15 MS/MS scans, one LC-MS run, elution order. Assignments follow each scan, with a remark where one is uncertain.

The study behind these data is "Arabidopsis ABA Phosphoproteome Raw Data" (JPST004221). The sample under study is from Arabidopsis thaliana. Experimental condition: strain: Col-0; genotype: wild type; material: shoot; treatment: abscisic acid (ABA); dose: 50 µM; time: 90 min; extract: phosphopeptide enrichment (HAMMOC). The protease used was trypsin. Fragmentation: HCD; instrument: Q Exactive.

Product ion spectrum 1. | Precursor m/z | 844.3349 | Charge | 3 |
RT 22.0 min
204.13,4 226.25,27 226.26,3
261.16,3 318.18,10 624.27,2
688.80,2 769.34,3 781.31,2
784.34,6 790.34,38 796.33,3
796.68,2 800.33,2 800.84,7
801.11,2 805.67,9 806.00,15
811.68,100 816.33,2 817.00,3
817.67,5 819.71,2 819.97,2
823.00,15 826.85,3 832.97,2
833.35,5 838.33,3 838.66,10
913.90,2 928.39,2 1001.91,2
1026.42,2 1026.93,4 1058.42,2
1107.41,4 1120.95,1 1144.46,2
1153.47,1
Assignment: RYESNNS[+79.9663]SGNREFESNM[+15.9949]DGGGK
Chance of being right: 50%
Not ruled out: RYES[+79.9663]NNSSGNREFESNM[+15.9949]DGGGK (prob. 35%)
The peaks do not settle the modification site.
Peaks accounted for for the first candidate:
parent-H3PO4 3+: 811.68
parent-CH4SO 3+: 823.00
y4: 318.18
parent-NH3 3+: 838.66
y15 2+: 800.84
b7-H3PO4: 833.35
b18 2+: 1107.41
y2: 204.13
parent-H2O 3+: 838.33
y3: 261.16
b14-H3PO4 2+: 826.85
b18-H3PO4 2+: 1058.42
b12-H3PO4 2+: 688.80
y8: 781.31
b11-H3PO4 2+: 624.27

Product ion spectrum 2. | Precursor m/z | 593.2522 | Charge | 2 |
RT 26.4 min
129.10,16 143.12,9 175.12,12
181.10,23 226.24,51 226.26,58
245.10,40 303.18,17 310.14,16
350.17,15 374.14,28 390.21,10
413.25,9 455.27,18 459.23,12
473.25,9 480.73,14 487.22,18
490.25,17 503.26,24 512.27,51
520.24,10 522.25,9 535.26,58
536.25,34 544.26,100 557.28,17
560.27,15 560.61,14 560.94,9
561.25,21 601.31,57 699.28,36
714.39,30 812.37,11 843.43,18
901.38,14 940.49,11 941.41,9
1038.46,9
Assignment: M[+15.9949]PEIGAT[+79.9663]SQR
Chance of being right: 85%
Not ruled out: M[+15.9949]PEIGATS[+79.9663]QR (prob. 15%)
The peaks do not settle the modification site.
Backbone bonds with an ion: 7 of 9
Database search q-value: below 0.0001
Stretches of unproven order: G5-T7
Peaks accounted for for the first candidate:
parent-H3PO4 2+: 544.26
y6-H3PO4: 601.31
b2: 245.10
y6: 699.28
y7-H3PO4: 714.39
b3: 374.14
b2-CH4SO: 181.10
parent-CH4SO 2+: 561.25
b4: 487.22
y8-H3PO4: 843.43
y2: 303.18
b3-CH4SO: 310.14
y1: 175.12
a4: 459.23
y7: 812.37
y9-H3PO4: 940.49
y3: 390.21
y8: 941.41
y9: 1038.46
y4-H3PO4: 473.25

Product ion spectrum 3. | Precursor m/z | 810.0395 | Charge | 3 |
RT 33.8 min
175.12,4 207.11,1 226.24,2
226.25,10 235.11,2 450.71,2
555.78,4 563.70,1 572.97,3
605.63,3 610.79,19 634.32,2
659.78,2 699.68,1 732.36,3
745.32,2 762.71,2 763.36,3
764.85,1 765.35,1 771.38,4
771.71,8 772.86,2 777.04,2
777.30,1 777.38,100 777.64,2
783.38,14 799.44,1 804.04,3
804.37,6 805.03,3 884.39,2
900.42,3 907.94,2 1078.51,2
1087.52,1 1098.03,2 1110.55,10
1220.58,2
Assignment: YATYDNRPRT[+79.9663]PIHESAATER
Chance of being right: 90%
Backbone bonds with an ion: 8 of 19
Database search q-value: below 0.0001
Stretches of unproven order: Y1-A2, T3-D5, N6-R7, P8-T10, P11-I12, S15-E19
Peaks accounted for:
parent-H3PO4 3+: 777.38
b10-H3PO4 2+: 610.79
y10: 1110.55
parent-NH3 3+: 804.37
y1: 175.12
y10 2+: 555.78
y7: 763.36
y8: 900.42
parent-H2O 3+: 804.04
y13 2+: 772.86
b7: 884.39
b10 2+: 659.78
b10-H3PO4: 1220.58
b19-H3PO4 2+: 1078.51
y8 2+: 450.71
b2: 235.11
y6: 634.32
y15 2+: 907.94
b12 2+ isotope: 765.35
a2: 207.11
b12 2+: 764.85

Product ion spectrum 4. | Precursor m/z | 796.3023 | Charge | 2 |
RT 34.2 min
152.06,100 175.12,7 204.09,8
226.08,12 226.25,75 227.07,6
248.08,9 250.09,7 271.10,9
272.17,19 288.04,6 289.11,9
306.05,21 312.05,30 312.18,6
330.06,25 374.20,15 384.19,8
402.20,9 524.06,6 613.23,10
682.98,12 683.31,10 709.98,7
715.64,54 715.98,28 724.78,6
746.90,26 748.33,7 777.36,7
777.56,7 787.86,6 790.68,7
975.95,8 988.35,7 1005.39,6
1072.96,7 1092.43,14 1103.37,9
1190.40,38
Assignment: GSSGISDDMESSS[+79.9663]PR
Chance of being right: 65%
Not ruled out: GSSGISDDMES[+79.9663]SSPR (prob. 20%); GSSGISDDMESS[+79.9663]SPR (prob. 10%)
The peaks do not settle the modification site.
Peaks accounted for for the first candidate:
y10: 1190.40
y2: 272.17
a5: 374.20
y10-H3PO4: 1092.43
y5: 613.23
b4-H2O: 271.10
b5: 402.20
y9: 1103.37
b4: 289.11
b5-H2O: 384.19
y8: 988.35
y1: 175.12
y9-H3PO4: 1005.39

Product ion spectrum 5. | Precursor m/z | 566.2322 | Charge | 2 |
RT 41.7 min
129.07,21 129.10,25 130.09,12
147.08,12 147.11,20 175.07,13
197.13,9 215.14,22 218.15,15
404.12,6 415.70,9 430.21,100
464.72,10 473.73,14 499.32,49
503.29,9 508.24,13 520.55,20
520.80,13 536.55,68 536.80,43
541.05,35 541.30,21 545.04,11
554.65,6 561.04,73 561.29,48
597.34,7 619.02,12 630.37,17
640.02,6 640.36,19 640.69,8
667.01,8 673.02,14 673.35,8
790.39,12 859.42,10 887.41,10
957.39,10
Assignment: SSS[+79.9663]C[+57.0215]MPALAK
Chance of being right: 99%
Backbone bonds with an ion: 6 of 9
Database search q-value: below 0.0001
Stretches of unproven order: P6-L8
Peaks accounted for:
y8-H3PO4 2+: 430.21
y5: 499.32
y1-H2O: 129.10
y1: 147.11
y6: 630.37
y2: 218.15
y9-H3PO4 2+: 473.73
b2: 175.07
y1-NH3: 130.09
a2: 147.08
y7: 790.39
y8: 957.39
y8-H3PO4: 859.42
b4-H3PO4: 404.12

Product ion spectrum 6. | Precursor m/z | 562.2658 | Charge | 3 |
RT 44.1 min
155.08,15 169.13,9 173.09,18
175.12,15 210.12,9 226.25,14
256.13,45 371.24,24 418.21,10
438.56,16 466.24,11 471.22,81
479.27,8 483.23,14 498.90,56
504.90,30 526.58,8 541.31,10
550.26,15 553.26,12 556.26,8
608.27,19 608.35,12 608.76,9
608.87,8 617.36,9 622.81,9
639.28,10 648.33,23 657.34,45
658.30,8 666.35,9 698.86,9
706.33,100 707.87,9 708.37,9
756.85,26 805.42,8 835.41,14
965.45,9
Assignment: ATTPVGRS[+79.9663]PVTS[+79.9663]PVR
Chance of being right: 85%
Not ruled out: ATTPVGRS[+79.9663]PVT[+79.9663]SPVR (prob. 15%)
The peaks do not settle the modification site.
Backbone bonds with an ion: 7 of 14
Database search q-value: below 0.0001
Stretches of unproven order: A1-T2, P4-V5, G6-S8, P9-V10, T11-S12, P13-V14
Peaks accounted for for the first candidate:
y12 2+: 706.33
y12 3+: 471.22
b3-H2O: 256.13
y12-H3PO4 2+: 657.34
y13 3+: 504.90
y13 2+: 756.85
y3: 371.24
y10 2+: 608.27
b2: 173.09
y1: 175.12
b2-H2O: 155.08
y7: 835.41
y7 2+: 418.21
y5-H3PO4: 541.31
y5: 639.28
y13-H3PO4 2+ isotope: 708.37
y13-H3PO4 2+: 707.87
parent-H2O 3+: 556.26

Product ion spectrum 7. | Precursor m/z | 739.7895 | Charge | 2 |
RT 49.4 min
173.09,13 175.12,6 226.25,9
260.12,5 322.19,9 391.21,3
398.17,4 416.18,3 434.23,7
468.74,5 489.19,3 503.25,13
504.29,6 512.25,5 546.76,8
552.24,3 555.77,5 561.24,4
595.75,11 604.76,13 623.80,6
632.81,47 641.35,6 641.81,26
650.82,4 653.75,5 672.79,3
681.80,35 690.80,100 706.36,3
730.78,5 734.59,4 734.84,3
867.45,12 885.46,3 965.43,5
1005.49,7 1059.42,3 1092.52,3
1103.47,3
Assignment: TASSS[+79.9663]PEHLS[+79.9663]FR
Chance of being right: 70%
Not ruled out: TASS[+79.9663]SPEHLS[+79.9663]FR (prob. 25%)
The peaks do not settle the modification site.
Peaks accounted for for the first candidate:
parent-H3PO4 2+: 690.80
y10-H3PO4 2+: 604.76
b2: 173.09
y7-H3PO4: 867.45
y2: 322.19
y7-H3PO4 2+: 434.23
y5-H3PO4: 641.35
y4-H3PO4: 504.29
y1: 175.12
parent-H2O 2+: 730.78
y10 2+: 653.75
y7: 965.43
b3: 260.12
y9-H3PO4 2+: 561.24
y3: 489.19
b10-H3PO4: 1059.42
b5-H3PO4: 416.18
y3-H3PO4: 391.21

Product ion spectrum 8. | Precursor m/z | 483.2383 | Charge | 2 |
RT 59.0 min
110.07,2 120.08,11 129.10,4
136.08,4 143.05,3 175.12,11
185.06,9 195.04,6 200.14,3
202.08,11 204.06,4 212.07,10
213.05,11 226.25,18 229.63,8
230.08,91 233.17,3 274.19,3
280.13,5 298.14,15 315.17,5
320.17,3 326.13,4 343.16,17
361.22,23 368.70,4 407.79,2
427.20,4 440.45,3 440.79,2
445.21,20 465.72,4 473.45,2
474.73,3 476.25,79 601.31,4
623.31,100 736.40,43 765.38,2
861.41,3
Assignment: DNLFDSVR
Chance of being right: 99%
Backbone bonds with an ion: 6 of 7
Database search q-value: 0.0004
Stretches of unproven order: D1-N2
Peaks accounted for:
y5: 623.31
b2: 230.08
y4: 476.25
y6: 736.40
y3: 361.22
b3: 343.16
y1: 175.12
imm(F): 120.08
a2: 202.08
b2-NH3: 213.05
b2-H2O: 212.07
a3: 315.17
y6 2+: 368.70
b3-NH3: 326.13
parent-NH3 2+: 474.73
y2: 274.19

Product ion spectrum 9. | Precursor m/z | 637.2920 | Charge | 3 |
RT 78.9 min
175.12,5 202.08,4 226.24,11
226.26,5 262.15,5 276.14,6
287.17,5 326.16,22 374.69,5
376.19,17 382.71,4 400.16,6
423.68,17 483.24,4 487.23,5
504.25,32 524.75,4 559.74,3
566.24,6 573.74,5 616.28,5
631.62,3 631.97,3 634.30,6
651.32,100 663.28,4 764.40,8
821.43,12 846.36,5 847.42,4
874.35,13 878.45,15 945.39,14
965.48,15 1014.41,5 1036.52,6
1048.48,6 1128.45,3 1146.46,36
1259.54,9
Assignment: FDHPS[+79.9663]PLASGGIFQNSR
Chance of being right: 99%
Backbone bonds with an ion: 11 of 16
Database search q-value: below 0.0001
Stretches of unproven order: F1-H3, P4-L7
Peaks accounted for:
y5: 651.32
b11: 1146.46
y4: 504.25
y5 2+: 326.16
y3: 376.19
y8: 878.45
y9: 965.48
b8: 945.39
b7: 874.35
y7: 821.43
b12: 1259.54
y6: 764.40
b11-H3PO4: 1048.48
b5-H3PO4: 566.24
y10: 1036.52
y5-NH3: 634.30
b3: 400.16
int(FQ): 276.14
b11 2+: 573.74
a7: 846.36
y2: 262.15
b9-H2O: 1014.41
y4-NH3: 487.23
y1: 175.12
b11-H3PO4 2+: 524.75
y6 2+: 382.71
b8-H3PO4: 847.42
b6-H3PO4: 663.28
int(NS): 202.08
y9 2+: 483.24
b11-H2O: 1128.45

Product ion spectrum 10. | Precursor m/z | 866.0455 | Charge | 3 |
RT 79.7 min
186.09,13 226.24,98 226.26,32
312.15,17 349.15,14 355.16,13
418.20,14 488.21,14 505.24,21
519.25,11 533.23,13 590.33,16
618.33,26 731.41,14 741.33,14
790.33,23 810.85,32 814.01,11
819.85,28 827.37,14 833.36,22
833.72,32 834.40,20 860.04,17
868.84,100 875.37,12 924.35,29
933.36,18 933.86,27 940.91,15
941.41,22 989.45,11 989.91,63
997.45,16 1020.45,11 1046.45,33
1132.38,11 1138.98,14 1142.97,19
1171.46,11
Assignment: VGYGQILEPEQIHDES[+79.9663]STDNER
Chance of being right: 50%
Not ruled out: VGYGQILEPEQIHDESS[+79.9663]TDNER (prob. 30%); VGYGQILEPEQIHDESST[+79.9663]DNER (prob. 10%)
The peaks do not settle the modification site.
Peaks accounted for for the first candidate:
y14 2+: 868.84
y16 2+: 989.91
y17 2+: 1046.45
y15-H2O 2+: 924.35
y14-H3PO4 2+: 819.85
y15 2+ isotope: 933.86
b6: 618.33
y7-H3PO4: 790.33
y16-H3PO4 2+ isotope: 941.41
b5: 505.24
y15 2+: 933.36
parent-H2O 3+: 860.04
a6: 590.33
y17-H3PO4 2+: 997.45
y16-H3PO4 2+: 940.91
y19 2+: 1138.98
y3: 418.20
b5-NH3: 488.21
int(YGQ): 349.15
b7: 731.41
int(PEQ): 355.16
int(GQ): 186.09
y4: 533.23
y9: 1132.38
y20 3+: 814.01
y10-H3PO4: 1171.46

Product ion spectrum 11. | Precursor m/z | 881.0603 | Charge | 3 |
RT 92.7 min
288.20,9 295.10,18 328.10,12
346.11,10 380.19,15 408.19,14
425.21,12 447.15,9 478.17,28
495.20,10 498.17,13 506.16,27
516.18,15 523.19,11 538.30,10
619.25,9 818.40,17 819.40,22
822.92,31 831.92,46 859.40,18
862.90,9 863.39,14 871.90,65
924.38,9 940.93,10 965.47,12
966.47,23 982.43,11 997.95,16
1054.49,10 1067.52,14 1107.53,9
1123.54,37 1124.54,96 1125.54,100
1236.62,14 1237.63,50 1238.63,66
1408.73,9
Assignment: [-17.0265]-QSM[+15.9949]TSLNYPFYAVSAPAS[+79.9663]PTHHR
Chance of being right: 70%
Not ruled out: [-17.0265]-QSM[+15.9949]TSLNYPFYAVSAPASPT[+79.9663]HHR (prob. 10%)
The peaks do not settle the modification site.
Peaks accounted for for the first candidate:
y15 2+: 859.40
y17 2+: 997.95
b5-H2O: 516.18
b3-H2O: 328.10
y8: 982.43
b3: 346.11
y16 2+: 940.93
y18 2+: 1054.49
b4: 447.15
b8: 924.38

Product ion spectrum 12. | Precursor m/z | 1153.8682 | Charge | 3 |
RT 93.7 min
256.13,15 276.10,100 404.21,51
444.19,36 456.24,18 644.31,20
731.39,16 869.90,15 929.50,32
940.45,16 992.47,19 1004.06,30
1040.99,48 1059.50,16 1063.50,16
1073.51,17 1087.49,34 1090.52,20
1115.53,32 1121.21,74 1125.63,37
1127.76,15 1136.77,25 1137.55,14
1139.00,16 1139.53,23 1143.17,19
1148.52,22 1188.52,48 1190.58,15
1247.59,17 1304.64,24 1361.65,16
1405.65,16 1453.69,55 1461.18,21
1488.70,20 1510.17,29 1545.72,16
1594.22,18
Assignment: VSSLS[+79.9663]PSNNNSLVTIERPC[+57.0215]ESLNQNFSETR
Chance of being right: 55%
Not ruled out: VSS[+79.9663]LSPSNNNSLVTIERPC[+57.0215]ESLNQNFSETR (prob. 20%); VS[+79.9663]SLSPSNNNSLVTIERPC[+57.0215]ESLNQNFSETR (prob. 15%)
The peaks do not settle the modification site.
Peaks accounted for for the first candidate:
parent-H3PO4 3+: 1121.21
y25 2+: 1453.69
y17 2+: 1040.99
y22 2+: 1304.64
y18 2+: 1090.52
b5-H3PO4: 456.24
y21 2+: 1247.59
y23 2+: 1361.65
b19-H2O 2+: 1059.50
y20 2+: 1190.58
b3-H2O: 256.13

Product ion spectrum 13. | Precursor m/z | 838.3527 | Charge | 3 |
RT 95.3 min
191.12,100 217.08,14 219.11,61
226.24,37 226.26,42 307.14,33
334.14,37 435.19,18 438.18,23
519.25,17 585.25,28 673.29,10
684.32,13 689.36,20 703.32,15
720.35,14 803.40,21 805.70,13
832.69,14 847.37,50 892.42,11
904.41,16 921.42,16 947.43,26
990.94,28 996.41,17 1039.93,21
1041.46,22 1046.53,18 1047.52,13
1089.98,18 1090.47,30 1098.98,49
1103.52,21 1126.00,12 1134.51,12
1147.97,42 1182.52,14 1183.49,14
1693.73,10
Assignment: FADTSSLGS[+79.9663]YANKEDYVFMC[+57.0215]K
Chance of being right: 70%
Not ruled out: FADTSS[+79.9663]LGSYANKEDYVFMC[+57.0215]K (prob. 25%)
The peaks do not settle the modification site.
Peaks accounted for for the first candidate:
a2: 191.12
b2: 219.11
y6: 847.37
y19-H3PO4 2+: 1098.98
y19 2+: 1147.97
b3: 334.14
y2: 307.14
y18 2+: 1090.47
y17-H3PO4 2+: 990.94
y4: 585.25
y16-H3PO4 2+: 947.43
y3: 438.18
y18-H3PO4 2+: 1041.46
y17 2+: 1039.93
b4: 435.19
y16 2+: 996.41
int(DT): 217.08
parent-NH3 3+: 832.69
y20 2+: 1183.49
parent-H3PO4 3+: 805.70
y5: 684.32
y20-H3PO4 2+: 1134.51
y14-H3PO4: 1693.73

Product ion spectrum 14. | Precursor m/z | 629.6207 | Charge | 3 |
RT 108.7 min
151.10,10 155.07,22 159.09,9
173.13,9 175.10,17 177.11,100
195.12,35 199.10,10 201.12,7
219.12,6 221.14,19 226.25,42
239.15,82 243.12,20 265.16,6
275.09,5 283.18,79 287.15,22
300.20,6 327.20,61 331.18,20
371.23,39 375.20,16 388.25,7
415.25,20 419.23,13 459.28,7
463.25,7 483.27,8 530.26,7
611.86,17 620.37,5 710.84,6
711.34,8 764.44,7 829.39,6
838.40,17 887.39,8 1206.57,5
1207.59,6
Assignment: ISS[+79.9663]VDVFENWFAQHK
Chance of being right: 80%
Not ruled out: IS[+79.9663]SVDVFENWFAQHK (prob. 10%)
The peaks do not settle the modification site.
Peaks accounted for for the first candidate:
y14-H3PO4 2+: 838.40
imm(W): 159.09
a2: 173.13
y14 2+: 887.39
y11 2+ isotope: 711.34
y4: 483.27
y8 2+: 530.26
b2: 201.12
y11 2+: 710.84
y9 isotope: 1207.59
y9: 1206.57

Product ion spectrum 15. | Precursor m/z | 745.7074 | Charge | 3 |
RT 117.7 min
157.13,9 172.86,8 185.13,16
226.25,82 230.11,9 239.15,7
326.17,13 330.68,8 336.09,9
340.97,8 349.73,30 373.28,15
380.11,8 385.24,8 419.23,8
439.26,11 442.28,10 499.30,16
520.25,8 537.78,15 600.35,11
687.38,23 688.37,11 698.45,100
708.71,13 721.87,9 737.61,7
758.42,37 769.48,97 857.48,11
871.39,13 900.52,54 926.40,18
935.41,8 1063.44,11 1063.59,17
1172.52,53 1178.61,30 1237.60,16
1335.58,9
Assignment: ALAYS[+79.9663]TVGTLDYMAPEVLLK
Chance of being right: 60%
Not ruled out: ALAYST[+79.9663]VGTLDYMAPEVLLK (prob. 25%)
The peaks do not settle the modification site.
Peaks accounted for for the first candidate:
y6: 698.45
y7: 769.48
y8: 900.52
b11: 1172.52
y6 2+: 349.73
y10: 1178.61
b9-H2O: 926.40
y9: 1063.59
b2: 185.13
b12-H3PO4: 1237.60
y3: 373.28
int(PEV): 326.17
int(PEVL): 439.26
b7-H3PO4: 688.37
b12: 1335.58
a2: 157.13
b4: 419.23
y7 2+: 385.24